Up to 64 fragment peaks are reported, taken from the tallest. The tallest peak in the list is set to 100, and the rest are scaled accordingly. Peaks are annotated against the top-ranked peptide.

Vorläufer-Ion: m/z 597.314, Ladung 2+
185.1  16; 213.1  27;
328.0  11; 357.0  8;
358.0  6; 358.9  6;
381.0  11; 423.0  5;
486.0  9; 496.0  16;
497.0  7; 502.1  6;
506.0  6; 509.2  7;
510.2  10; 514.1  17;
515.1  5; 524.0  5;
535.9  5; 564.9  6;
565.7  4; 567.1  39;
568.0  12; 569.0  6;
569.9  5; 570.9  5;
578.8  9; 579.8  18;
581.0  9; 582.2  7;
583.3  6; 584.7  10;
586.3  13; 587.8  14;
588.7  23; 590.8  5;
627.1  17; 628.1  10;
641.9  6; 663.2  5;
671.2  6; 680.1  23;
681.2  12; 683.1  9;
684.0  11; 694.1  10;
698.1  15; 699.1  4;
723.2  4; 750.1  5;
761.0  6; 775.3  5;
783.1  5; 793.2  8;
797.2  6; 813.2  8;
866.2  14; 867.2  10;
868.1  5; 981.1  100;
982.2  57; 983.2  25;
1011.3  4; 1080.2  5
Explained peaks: 981.1: y8 | 982.2: y8 isotope | 567.1: y5 | 680.1: y6 | 627.1: b5 | 514.1: b4 | 185.1: a2 | 496.0: y4 or b4-H2O | 698.1: b6 | 866.2: y7 | 568.0: y5 isotope | 681.2: y6 isotope | 328.0: b3 | 867.2: y7 isotope | 628.1: b5 isotope | 486.0: a4 | 515.1: b4 isotope | 663.2: y6-NH3 | 1080.2: y9 | 699.1: b6 isotope
First choice: IVDWLASDFK
Match probability: 99%
Formula: C57H84N12O16

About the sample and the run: Peptides were produced with trypsin as the protease. Peptides were fragmented with CID. Fragment masses are of low resolution, good to about 0.5 m/z.